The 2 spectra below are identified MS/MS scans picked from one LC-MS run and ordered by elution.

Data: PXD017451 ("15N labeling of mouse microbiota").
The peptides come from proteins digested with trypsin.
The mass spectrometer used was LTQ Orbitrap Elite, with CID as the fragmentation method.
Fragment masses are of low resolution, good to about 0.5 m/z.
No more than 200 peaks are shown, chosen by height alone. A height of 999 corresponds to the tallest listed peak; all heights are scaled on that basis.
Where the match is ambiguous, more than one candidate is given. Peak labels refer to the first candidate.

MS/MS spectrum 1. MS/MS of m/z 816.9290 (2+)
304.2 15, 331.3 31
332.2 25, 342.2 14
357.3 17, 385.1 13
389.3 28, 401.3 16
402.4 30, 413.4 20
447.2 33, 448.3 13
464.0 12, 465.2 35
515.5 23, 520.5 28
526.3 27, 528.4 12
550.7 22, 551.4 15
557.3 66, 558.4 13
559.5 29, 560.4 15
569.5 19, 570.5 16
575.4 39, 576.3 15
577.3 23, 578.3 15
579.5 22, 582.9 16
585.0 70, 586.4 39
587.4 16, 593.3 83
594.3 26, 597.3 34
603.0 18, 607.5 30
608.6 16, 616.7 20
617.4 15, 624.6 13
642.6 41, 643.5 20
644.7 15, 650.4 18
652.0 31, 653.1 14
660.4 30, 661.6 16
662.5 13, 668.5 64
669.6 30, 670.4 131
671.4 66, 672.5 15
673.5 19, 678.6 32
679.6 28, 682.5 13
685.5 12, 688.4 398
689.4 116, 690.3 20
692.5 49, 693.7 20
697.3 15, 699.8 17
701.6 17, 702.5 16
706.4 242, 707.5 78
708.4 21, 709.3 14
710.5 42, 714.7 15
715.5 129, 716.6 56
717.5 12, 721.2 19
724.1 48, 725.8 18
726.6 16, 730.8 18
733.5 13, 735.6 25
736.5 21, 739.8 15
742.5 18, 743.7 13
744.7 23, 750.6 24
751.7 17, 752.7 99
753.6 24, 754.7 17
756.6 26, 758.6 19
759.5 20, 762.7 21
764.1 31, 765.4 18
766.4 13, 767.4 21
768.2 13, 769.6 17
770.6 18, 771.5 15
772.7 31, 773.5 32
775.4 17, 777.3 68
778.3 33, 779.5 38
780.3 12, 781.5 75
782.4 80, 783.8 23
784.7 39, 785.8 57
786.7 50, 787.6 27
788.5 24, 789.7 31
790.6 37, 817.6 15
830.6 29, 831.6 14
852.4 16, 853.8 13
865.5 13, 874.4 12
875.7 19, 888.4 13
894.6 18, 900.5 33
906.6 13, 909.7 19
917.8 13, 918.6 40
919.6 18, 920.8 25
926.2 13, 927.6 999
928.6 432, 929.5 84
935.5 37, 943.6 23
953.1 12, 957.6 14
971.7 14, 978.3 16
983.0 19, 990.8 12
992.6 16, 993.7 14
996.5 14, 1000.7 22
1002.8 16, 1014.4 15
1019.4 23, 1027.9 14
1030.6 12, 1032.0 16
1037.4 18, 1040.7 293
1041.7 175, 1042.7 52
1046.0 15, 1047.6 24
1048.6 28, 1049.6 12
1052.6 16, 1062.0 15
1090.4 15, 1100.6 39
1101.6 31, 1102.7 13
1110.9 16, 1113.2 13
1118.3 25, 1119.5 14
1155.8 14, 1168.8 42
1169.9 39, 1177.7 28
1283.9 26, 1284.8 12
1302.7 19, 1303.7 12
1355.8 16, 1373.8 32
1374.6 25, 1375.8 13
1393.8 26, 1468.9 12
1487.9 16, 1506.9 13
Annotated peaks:
331.3 → y3
402.4 → y4
447.2 → b4-H2O
448.3 → b4-H2O+i
465.2 → b4
515.5 → y5
586.4 → y6
587.4 → y6+i
593.3 → b5
594.3 → b5+i
688.4 → b6-H2O
706.4 → b6
707.5 → b6+i
715.5 → y7
716.6 → y7+i
752.7 → y14²⁺
830.6 → y8
831.6 → y8+i
900.5 → b8-H2O
918.6 → b8
919.6 → b8+i
927.6 → y9
928.6 → y9+i
1040.7 → y10
1041.7 → y10+i
1047.6 → b9
1100.6 → b10-H2O
1168.8 → y11
1373.8 → b13
1374.6 → b13+i
Best match: EGYDKLPDEALAALK
Reliability: 0.99
Error: +1.7 ppm | Bonds covered: 11 of 14 | Observed mass: 1631.843 Da | Residues whose order the peaks leave open: G2-D4, L14-K15

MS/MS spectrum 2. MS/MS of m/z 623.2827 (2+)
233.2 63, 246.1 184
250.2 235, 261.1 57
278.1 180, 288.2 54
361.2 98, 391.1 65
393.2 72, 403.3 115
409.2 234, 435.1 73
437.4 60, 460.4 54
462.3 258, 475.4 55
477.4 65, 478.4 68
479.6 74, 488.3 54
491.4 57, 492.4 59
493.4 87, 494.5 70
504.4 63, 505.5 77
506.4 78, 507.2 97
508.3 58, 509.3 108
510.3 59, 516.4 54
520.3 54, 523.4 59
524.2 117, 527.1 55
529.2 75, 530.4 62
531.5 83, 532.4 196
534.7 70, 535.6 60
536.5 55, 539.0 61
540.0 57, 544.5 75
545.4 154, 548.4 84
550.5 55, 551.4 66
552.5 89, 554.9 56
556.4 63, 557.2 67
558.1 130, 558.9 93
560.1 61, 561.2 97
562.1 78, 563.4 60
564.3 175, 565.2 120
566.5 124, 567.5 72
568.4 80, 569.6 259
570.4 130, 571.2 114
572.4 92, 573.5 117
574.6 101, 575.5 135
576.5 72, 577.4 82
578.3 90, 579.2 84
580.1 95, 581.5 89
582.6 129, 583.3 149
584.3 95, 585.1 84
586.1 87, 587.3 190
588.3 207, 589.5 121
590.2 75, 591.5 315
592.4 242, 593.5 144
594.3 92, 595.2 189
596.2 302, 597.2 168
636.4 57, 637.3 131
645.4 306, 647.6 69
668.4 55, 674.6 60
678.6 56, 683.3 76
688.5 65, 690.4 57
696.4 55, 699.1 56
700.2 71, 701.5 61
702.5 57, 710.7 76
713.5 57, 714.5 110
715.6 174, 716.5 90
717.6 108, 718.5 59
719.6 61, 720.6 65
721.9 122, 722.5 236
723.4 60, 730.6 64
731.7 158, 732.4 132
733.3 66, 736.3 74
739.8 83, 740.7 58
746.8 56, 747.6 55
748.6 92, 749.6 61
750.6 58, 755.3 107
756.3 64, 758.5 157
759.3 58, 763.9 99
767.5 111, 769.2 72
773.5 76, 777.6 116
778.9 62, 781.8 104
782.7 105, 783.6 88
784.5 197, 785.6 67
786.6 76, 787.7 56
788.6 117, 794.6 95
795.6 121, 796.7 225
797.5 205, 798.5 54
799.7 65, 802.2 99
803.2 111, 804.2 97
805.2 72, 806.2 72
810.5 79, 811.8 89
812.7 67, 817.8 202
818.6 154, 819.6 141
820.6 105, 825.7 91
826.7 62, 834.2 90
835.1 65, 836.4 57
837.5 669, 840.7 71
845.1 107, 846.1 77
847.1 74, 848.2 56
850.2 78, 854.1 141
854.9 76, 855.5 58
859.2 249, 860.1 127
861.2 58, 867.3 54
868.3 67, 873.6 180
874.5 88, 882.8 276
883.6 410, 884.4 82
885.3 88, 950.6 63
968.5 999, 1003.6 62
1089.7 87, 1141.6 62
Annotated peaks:
246.1 → y2
250.2 → a2
261.1 → b2-NH3
278.1 → b2
361.2 → y3
409.2 → b3
462.3 → y4
507.2 → b4-NH3
524.2 → b4
637.3 → b5
722.5 → y6
723.4 → y6+i
837.5 → y7
968.5 → y8
Best match: NYMDLFTDAR
Reliability: 0.95
Error: +1.0 ppm | Bonds covered: 7 of 9 | Observed mass: 1244.551 Da | Residues whose order the peaks leave open: N1-Y2, A9-R10